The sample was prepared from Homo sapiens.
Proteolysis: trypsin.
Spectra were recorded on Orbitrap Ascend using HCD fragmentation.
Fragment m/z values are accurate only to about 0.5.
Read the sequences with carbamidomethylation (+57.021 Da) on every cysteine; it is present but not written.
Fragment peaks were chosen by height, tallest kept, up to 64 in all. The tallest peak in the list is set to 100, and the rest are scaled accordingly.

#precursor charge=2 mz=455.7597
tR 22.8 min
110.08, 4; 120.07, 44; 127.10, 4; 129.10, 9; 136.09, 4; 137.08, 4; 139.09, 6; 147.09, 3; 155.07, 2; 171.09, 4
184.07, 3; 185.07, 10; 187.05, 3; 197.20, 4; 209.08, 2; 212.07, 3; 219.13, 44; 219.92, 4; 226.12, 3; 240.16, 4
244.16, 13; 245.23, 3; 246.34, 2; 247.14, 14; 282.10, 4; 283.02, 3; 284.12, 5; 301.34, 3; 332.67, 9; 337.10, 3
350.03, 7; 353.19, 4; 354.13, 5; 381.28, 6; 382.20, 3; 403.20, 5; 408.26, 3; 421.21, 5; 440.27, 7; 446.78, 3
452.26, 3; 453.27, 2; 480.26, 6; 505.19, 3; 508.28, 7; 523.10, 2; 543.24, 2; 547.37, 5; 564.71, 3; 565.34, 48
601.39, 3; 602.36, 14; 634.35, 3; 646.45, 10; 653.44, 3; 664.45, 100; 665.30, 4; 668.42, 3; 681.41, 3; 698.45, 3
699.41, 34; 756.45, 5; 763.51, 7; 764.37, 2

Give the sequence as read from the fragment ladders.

The precursor m/z of 455.7597 at charge 2+ translates to a neutral mass of 909.505 Da.

Beginning at water plus a proton (19.018), read the y ions from the C-terminus:
y ion 185.07: +166.05 = an open gap
y ion 284.12: +99.05 = V
y ion 421.21: +137.09 = H
y ion 508.28: +87.07 = S
y ion 565.34: +57.06 = G
y ion 664.45: +99.11 = V
y ion 763.51: +99.06 = V
What is left from the last y ion to MH+: 147.00 = F

Together the steps give FVVGSHV[gap 166.05], with each open stretch written as its mass.

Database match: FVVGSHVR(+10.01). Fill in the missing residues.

The gap of 166.05 is R(+10.01), calculated 166.109.
Its calculated mass is 909.506 Da, and the precursor gives 909.505.

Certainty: firm, 99%
Matched peaks: 110.08 imm. H; 185.07 y1; 219.13 a2; 247.14 b2; 284.12 y2; 332.67 y6 2+; 421.21 y3; 508.28 y4; 547.37 y5-H2O; 565.34 y5; 646.45 y6-H2O; 664.45 y6; 665.30 y6 M+1; 763.51 y7; 764.37 y7 M+1